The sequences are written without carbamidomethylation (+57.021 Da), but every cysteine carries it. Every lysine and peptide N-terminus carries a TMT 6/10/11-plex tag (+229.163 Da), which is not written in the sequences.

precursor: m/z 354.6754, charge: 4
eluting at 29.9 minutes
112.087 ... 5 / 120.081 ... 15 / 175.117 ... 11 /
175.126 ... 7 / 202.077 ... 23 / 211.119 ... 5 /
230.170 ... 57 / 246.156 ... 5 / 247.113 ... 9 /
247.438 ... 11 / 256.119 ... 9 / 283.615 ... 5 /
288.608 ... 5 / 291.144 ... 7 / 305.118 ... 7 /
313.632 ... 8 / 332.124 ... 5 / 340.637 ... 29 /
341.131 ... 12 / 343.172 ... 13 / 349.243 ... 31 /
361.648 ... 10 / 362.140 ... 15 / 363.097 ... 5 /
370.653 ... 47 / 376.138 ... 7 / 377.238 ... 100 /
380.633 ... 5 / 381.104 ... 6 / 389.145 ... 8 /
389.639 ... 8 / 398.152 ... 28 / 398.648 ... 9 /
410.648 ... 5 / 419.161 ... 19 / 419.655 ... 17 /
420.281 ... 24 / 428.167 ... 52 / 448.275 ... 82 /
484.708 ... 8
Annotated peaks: no ion series assigned
Matches: no confident match
Precursor neutral mass: 1414.672 Da

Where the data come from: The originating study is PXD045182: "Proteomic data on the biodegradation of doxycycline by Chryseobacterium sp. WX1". This one is from Chryseobacterium sp. P567. Sample details: strain: WX1; material: cells; time: 24 h; medium: doxycycline degradation medium. Digestion was done with trypsin. Tandem mass spectra were obtained on Orbitrap Exploris 480 by means of HCD fragmentation.